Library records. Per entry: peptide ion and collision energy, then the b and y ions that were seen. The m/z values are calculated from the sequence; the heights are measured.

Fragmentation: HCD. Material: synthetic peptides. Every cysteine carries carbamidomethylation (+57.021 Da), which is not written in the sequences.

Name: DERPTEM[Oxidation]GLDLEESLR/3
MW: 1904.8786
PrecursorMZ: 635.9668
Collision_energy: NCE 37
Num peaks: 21
175.1190 34 y1
245.0768 6 b2
288.2030 7 y2
364.6641 3 b6 2+
375.2350 31 y3
401.1779 24 b3
438.1818 6 b7 2+
466.6925 9 b8 2+
504.2776 54 y4
599.2784 12 b5
633.3203 67 y5
728.3210 38 b6
746.4043 56 y6
753.3613 3 y13 2+
861.4312 100 y7
875.3564 13 b7
932.3778 48 b8
974.5153 6 y8
1031.5367 14 y9
1045.4619 5 b9
1160.4888 13 b10

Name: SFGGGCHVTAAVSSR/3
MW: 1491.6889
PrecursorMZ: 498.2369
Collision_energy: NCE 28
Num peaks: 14
175.1190 2 y1
235.1077 8 b2
349.1830 3 y3
448.2514 2 y4
464.2540 3 y9 2+
519.2885 2 y5
572.7800 3 y11 2+
590.3256 5 y6
601.2908 7 y12 2+
629.8015 100 y13 2+
691.3734 12 y7
703.3357 2 y14 2+
790.4418 5 y8
927.5007 2 y9

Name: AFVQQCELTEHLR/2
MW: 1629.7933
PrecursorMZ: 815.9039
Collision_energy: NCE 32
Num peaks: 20
175.1190 22 y1
219.1128 100 b2
288.2030 15 y2
318.1812 22 b3
425.2619 38 y3
446.2398 6 b4
529.2584 5 y8 2+
554.3045 25 y4
574.2984 4 b5
593.2877 5 y9 2+
655.3522 45 y5
657.3170 8 y10 2+
706.8512 14 y11 2+
768.4363 38 y6
780.3854 1 y12 2+
897.4789 38 y7
1057.5095 92 y8
1185.5681 86 y9
1313.6267 61 y10
1412.6951 17 y11

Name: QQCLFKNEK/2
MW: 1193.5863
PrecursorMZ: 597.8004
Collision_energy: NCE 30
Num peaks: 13
147.1128 46 y1
257.1244 27 b2
276.1554 7 y2
390.1983 51 y3
417.1551 8 b3
469.7419 31 y7 2+
518.2933 58 y4
524.7477 27 b8 2+
533.7711 9 y8 2+
665.3617 100 y5
778.4457 47 y6
938.4764 96 y7
1048.4880 6 b8

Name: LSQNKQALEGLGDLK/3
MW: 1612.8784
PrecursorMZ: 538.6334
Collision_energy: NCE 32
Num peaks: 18
147.1128 26 y1
201.1234 45 b2
260.1969 55 y2
286.1635 5 b5 2+
375.2238 9 y3
432.2453 40 y4
535.2855 4 b10 2+
571.3198 12 b5
602.3508 100 y6
643.3591 14 y12 2+
699.3784 17 b6
731.3934 97 y7
750.9045 9 y14 2+
770.4155 41 b7
844.4775 36 y8
883.4996 5 b8
915.5146 23 y9
1043.5731 9 y10

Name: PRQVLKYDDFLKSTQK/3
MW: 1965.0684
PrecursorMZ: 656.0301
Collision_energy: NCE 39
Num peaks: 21
147.1128 100 y1
254.1611 30 b2
275.1714 15 y2
382.2197 27 b3
426.2529 7 y7 2+
443.2689 24 b7 2+
463.2511 32 y4
481.2881 62 b4
500.7823 35 b8 2+
558.2958 12 b9 2+
591.3461 27 y5
594.3722 97 b5
631.8300 11 b10 2+
688.3721 10 b11 2+
704.4301 20 y6
722.4672 55 b6
743.4010 7 y12 2+
851.4985 10 y7
966.5255 7 y8
1000.5574 15 b8
1115.5844 22 b9

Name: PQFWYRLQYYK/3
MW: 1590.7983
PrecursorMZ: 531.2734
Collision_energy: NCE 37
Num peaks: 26
147.1128 90 y1
226.1186 100 b2
310.1761 67 y2
373.1870 17 b3
435.7452 2 y6 2+
439.7190 12 b6 2+
473.2395 21 y3
496.2610 11 b7 2+
517.2769 11 y7 2+
559.2664 3 b4
560.2903 16 b8 2+
601.2980 5 y4
610.3166 19 y8 2+
641.8220 1 b9 2+
683.8508 24 y9 2+
714.3821 7 y5
722.3297 1 b5
747.8801 8 y10 2+
870.4832 7 y6
878.4308 9 b6
991.5148 3 b7
1033.5465 25 y7
1119.5735 8 b8
1219.6259 23 y8
1282.6367 3 b9
1366.6942 5 y9